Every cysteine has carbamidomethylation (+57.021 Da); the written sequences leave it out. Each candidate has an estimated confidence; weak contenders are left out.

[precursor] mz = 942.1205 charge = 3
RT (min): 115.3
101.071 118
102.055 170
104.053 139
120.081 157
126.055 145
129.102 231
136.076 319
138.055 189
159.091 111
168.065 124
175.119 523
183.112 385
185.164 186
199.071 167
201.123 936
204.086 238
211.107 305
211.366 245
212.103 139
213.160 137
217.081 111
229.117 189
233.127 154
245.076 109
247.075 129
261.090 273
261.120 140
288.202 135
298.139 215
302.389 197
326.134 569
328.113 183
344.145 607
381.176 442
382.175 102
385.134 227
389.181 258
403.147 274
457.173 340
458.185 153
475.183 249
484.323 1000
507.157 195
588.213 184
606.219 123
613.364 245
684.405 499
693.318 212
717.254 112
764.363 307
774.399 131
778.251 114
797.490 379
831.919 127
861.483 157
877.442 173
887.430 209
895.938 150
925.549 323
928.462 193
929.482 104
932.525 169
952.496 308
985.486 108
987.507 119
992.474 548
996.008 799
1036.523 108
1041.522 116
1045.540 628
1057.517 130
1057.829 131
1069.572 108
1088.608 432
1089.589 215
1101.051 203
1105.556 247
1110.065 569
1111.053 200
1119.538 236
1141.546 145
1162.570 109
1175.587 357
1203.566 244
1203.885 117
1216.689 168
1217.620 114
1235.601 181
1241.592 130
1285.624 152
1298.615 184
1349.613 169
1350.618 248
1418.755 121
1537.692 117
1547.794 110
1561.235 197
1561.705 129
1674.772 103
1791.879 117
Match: EVDMMEVSLQDESDKYQLAEPVIR 99%
PTMs: none; Bonds covered: 20 of 23; Precursor neutral mass: 2823.340 Da; Order not shown by the fragments: E1-V2, S13-D14, P21-V22
Peak labels:
- y1, 175.119
- y2, 288.202
- y4, 484.323
- y5, 613.364
- y6, 684.405
- y7, 797.490
- y8, 925.549
- y9, 1088.608
- y10, 1216.689
- y12, 1418.755
- y13, 1547.794
- y13^2, 774.399
- y14^2, 831.919
- y15^2, 895.938
- y16^2, 952.496
- y17^2, 996.008
- y18^2, 1045.540
- y19^2, 1110.065
- y20^2, 1175.587
- y22^2, 1298.615
- b2, 229.117
- b3, 344.145
- b4, 475.183
- b5, 606.219
- y15-17^2, 887.430
- y17-17^2, 987.507
- y18-18^2, 1036.523
- y19-18^2, 1101.051
- b2-18, 211.107
- b3-18, 326.134
- b4-18, 457.173
- b5-18, 588.213
- b6-18, 717.254
- a1, 102.055
- a2, 201.123
- int(VI-28), 185.164
- int(ES-18), 199.071
- int(VI), 213.160
- int(ES), 217.081
- int(DE), 245.076
- int(DM), 247.075
- int(ME), 261.090
- int(AEP), 298.139
- int(DMME), 507.157
- Q immonium, 101.071
- M immonium, 104.053
- Y immonium, 136.076
- b4-18 iso1, 458.185

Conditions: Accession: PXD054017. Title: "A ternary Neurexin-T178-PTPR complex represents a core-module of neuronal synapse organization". Species in the dataset: Mus musculus and Rattus norvegicus. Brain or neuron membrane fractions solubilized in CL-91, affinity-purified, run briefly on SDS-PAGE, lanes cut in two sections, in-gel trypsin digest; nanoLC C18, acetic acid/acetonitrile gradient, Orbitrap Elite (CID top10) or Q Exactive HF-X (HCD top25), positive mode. Sample details: material: brain membrane fraction; treatment: none (input membranes); method: Q Exactive HF-X, HCD top25. Proteins were subjected to digestion with trypsin. Ion dissociation was performed by HCD.